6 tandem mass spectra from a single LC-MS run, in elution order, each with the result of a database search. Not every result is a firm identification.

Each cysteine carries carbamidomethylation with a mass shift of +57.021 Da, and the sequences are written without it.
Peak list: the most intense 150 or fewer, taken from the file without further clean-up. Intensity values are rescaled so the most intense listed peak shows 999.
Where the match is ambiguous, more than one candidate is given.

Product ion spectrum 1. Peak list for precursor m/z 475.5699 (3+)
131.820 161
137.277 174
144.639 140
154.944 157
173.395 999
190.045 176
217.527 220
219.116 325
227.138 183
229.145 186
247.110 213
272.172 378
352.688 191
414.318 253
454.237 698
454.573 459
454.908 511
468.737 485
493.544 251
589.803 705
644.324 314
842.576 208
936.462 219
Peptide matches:
- M[+15.9949]VEINQGEHVPR | 0.60
Measured neutral mass: 1423.688 Da
Fragment ions: a2 (219.12) | b2 (247.11) | y2 (272.17) | prec-CH4SO(3+) (454.24) | prec-CH4SO(3+)+i (454.57) | prec-CH4SO(3+)+2i (454.91) | y8(2+) (468.74) | y10(2+) (589.80) | y8 (936.46)

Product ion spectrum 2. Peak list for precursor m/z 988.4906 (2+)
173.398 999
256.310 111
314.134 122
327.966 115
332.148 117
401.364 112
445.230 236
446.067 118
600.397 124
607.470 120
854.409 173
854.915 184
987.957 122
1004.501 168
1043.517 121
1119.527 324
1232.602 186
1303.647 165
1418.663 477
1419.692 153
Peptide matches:
- TTELIDAIN[+0.9840]ADATGEELAK | 0.90
Molecular formula: C83H138N20O35
Calculated mass: 1974.9633 Da
Intensity explained: 45%
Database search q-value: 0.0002
Taxon: Ferrimicrobium acidiphilum
Measured neutral mass: 1974.967 Da
Fragment ions: b3-H2O (314.13) | b3 (332.15) | b4 (445.23) | y10 (1004.50) | b10 (1043.52) | y11 (1119.53) | y12 (1232.60) | y13 (1303.65) | y14 (1418.66)

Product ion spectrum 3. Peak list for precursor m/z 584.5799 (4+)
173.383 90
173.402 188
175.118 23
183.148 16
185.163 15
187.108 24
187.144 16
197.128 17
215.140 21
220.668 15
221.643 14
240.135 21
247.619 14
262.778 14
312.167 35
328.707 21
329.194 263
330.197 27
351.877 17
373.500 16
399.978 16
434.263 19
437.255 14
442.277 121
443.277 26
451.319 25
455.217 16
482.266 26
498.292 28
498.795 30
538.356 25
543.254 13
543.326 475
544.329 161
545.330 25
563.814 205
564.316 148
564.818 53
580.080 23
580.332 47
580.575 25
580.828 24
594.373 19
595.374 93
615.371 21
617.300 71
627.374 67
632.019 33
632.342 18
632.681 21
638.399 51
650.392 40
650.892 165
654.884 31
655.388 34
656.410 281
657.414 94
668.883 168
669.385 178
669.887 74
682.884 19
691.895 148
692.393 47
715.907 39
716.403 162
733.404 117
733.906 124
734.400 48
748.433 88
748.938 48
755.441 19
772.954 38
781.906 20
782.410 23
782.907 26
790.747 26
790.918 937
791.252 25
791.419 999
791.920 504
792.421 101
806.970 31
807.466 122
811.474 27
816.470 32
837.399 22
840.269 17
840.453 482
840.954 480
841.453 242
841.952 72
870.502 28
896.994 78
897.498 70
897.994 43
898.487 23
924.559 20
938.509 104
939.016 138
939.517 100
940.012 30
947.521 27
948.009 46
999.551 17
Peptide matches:
- RPLDRPFLMPIEDVLTIPGR | 0.99
Molecular formula: C106H175N29O28S
Calculated mass: 2334.2882 Da
Intensity explained: 77%
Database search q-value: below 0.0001
Taxon: Ferrimicrobium acidiphilum
Measured neutral mass: 2334.290 Da
Cleavage: one end was not made by the enzyme
Fragment ions: y1 (175.12) | internal LT-CO (187.14) | internal LT-H2O (197.13) | internal LT (215.14) | y4(2+) (221.64) | y3-NH3 (312.17) | y6(2+) (328.71) | y3 (329.19) | y3+i (330.20) | y4 (442.28) | y4+i (443.28) | internal PIED (455.22) | b8(2+) (498.29) | b8(2+)+i (498.80) | y5 (543.33) | y5+i (544.33) | y5+2i (545.33) | b9(2+) (563.81) | b9(2+)+i (564.32) | b9(2+)+2i (564.82) | prec-H2O(4+) (580.08) | prec-H2O(4+)+i (580.33) | b16(3+) (632.02) | y6-H2O (638.40) | y6 (656.41) | y6+i (657.41) | b11(2+) (668.88) | b11(2+)+i (669.39) | b11(2+)+2i (669.89) | b12(2+) (733.40) | b12(2+)+i (733.91) | b13-H2O(2+) (781.91) | b13-NH3(2+) (782.41) | b13-NH3(2+)+i (782.91) | b13(2+) (790.92) | b13(2+)+i (791.42) | b13(2+)+2i (791.92) | b13(2+)+3i (792.42) | b14(2+) (840.45) | b14(2+)+i (840.95) | b14(2+)+2i (841.45) | b14(2+)+3i (841.95) | y8 (870.50) | b15(2+) (896.99) | b15(2+)+i (897.50) | b15(2+)+2i (897.99) | b16-H2O(2+) (938.51) | b16-H2O(2+)+i (939.02) | b16-H2O(2+)+2i (939.52) | b16-H2O(2+)+3i (940.01) | b16(2+) (947.52) | y9 (999.55)

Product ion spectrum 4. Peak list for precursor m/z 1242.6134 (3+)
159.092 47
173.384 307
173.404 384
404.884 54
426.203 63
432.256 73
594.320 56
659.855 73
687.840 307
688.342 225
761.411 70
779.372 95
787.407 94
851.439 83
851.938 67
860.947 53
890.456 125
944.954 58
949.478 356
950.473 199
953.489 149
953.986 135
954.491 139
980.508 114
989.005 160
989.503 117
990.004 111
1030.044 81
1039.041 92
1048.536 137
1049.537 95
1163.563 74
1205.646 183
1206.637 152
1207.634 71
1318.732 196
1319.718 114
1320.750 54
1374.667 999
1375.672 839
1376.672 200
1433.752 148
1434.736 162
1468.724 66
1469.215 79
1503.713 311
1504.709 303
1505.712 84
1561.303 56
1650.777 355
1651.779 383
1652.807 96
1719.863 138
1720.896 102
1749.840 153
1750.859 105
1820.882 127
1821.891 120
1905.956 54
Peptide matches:
- RLFNMVETTILDGTQWAVFEPNDVGLW[+31.9898]EGVTR | 0.85
Molecular formula: C167H253N43O52S
Calculated mass: 3724.8195 Da
Intensity explained: 78%
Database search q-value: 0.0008
Taxon: Ferrimicrobium acidiphilum
Measured neutral mass: 3724.818 Da
Fragment ions: immonium W (159.09) | y4 (432.26) | b10-H2O(2+) (594.32) | b11(2+) (659.86) | y12(2+) (687.84) | y12(2+)+i (688.34) | b6 (761.41) | y6 (779.37) | b14-H2O(2+) (787.41) | b15-H2O(2+) (851.44) | b15-H2O(2+)+i (851.94) | b7 (890.46) | b16-NH3(2+) (944.95) | y8 (949.48) | y8+i (950.47) | b16(2+) (953.49) | b16(2+)+i (953.99) | b16(2+)+2i (954.49) | b17(2+) (989.01) | b17(2+)+i (989.50) | b17(2+)+2i (990.00) | y9 (1048.54) | y9+i (1049.54) | y10 (1163.56) | b10 (1205.65) | b11 (1318.73) | y12 (1374.67) | y12+i (1375.67) | y12+2i (1376.67) | b12 (1433.75) | y13 (1503.71) | y13+i (1504.71) | y13+2i (1505.71) | y14 (1650.78) | y14+i (1651.78) | b15 (1719.86) | y15 (1749.84) | y16 (1820.88) | y16+i (1821.89) | b16 (1905.96)

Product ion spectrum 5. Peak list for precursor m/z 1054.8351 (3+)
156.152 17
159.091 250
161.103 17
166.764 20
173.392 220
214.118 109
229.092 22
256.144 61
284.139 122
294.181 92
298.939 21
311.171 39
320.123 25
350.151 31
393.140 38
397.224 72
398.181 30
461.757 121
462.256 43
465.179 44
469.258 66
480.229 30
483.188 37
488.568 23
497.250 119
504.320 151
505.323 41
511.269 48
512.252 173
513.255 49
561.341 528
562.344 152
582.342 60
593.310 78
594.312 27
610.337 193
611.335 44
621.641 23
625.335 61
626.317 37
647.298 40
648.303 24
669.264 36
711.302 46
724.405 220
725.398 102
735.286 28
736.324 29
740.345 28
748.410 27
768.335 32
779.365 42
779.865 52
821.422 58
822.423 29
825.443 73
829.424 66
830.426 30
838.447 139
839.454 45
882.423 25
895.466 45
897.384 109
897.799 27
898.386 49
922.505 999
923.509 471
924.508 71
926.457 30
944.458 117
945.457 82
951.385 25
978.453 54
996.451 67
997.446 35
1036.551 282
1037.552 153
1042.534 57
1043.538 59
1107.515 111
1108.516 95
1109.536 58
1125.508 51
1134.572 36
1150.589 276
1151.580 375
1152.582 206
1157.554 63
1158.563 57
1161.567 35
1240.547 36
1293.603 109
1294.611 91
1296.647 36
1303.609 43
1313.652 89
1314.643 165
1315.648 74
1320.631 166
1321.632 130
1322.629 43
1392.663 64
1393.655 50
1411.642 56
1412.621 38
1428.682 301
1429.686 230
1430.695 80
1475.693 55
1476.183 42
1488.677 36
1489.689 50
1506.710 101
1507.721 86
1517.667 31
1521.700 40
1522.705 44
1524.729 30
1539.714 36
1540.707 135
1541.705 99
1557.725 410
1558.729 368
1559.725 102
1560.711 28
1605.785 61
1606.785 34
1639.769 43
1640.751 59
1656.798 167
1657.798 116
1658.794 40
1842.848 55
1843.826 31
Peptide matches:
- VNPWIDLGFDYWVENYN[+0.9840]NPTYGPLFK | 0.85
- VNPWIDLGFDYWVEN[+0.9840]YNNPTYGPLFK | 0.15
Molecular formula: C153H204N32O42
Calculated mass: 3161.4811 Da
Intensity explained: 76%
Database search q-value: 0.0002
Taxon: Ferrimicrobium acidiphilum
Measured neutral mass: 3161.483 Da
Fragment ions (first sequence): immonium W (159.09) | b2 (214.12) | internal PW-CO (256.14) | internal PW (284.14) | y2 (294.18) | b3 (311.17) | internal GFD (320.12) | internal YW (350.15) | internal NYN[+0.9840] (393.14) | internal PWI (397.22) | internal NPW (398.18) | y8(2+) (461.76) | y8(2+)+i (462.26) | internal DYW (465.18) | a4 (469.26) | b4-NH3 (480.23) | internal GFDY (483.19) | b4 (497.25) | y4 (504.32) | y4+i (505.32) | internal NPWI (511.27) | internal PWID (512.25) | internal PWID+i (513.26) | y5 (561.34) | y5+i (562.34) | a5 (582.34) | b5-NH3 (593.31) | b5-NH3+i (594.31) | b5 (610.34) | b5+i (611.34) | internal PWIDL (625.34) | y6 (724.41) | y13(2+) (779.37) | y13(2+)+i (779.87) | b7-NH3 (821.42) | b7-NH3+i (822.42) | y7 (825.44) | b7 (838.45) | b7+i (839.45) | b8 (895.47) | y8 (922.51) | y8+i (923.51) | y8+2i (924.51) | y9 (1036.55) | y9+i (1037.55) | b9 (1042.53) | b9+i (1043.54) | y18-H2O(2+) (1125.51) | y10 (1151.58) | y10+i (1152.58) | b10 (1157.55) | b10+i (1158.56) | b11-NH3 (1303.61) | y11 (1314.64) | y11+i (1315.65) | b11 (1320.63) | b11+i (1321.63) | b11+2i (1322.63) | y12-NH3 (1411.64) | y12 (1428.68) | y12+i (1429.69) | y12+2i (1430.70) | b12-H2O (1488.68) | b12-NH3 (1489.69) | b12 (1506.71) | b12+i (1507.72) | y13-H2O (1539.71) | y13-NH3 (1540.71) | y13-NH3+i (1541.71) | y13 (1557.73) | y13+i (1558.73) | y13+2i (1559.73) | b13 (1605.79) | b13+i (1606.79) | y14-NH3 (1639.77) | y14 (1656.80) | y14+i (1657.80) | y14+2i (1658.79) | y15 (1842.85)

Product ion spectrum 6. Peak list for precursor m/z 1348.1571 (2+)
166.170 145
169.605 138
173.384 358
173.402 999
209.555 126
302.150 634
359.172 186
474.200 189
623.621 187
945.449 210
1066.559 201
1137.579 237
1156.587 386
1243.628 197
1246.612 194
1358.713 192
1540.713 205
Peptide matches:
- FLNAQAGDLSTYATSPIWSVVDGPW | 0.60
Measured neutral mass: 2694.300 Da
Fragment ions: y2 (302.15) | y3 (359.17) | y4 (474.20) | y8 (945.45) | y10-H2O (1137.58)

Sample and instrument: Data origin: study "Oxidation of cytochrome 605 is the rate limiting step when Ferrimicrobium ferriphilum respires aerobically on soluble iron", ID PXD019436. Organism(s): Ferrimicrobium acidiphilum DSM 19497. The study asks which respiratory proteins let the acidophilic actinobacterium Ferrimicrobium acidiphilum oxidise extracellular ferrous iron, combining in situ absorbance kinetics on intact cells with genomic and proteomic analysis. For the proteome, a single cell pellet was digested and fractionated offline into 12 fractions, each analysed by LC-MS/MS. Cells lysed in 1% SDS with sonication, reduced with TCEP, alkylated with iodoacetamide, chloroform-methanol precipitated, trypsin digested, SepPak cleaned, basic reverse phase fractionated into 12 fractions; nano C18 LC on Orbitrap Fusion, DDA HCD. Sample conditions: run type: fraction series; strain: DSM 19497; material: cells; fraction: basic reverse phase fraction 04. Proteins were digested with trypsin. How were the spectra acquired? On Orbitrap Fusion, using HCD.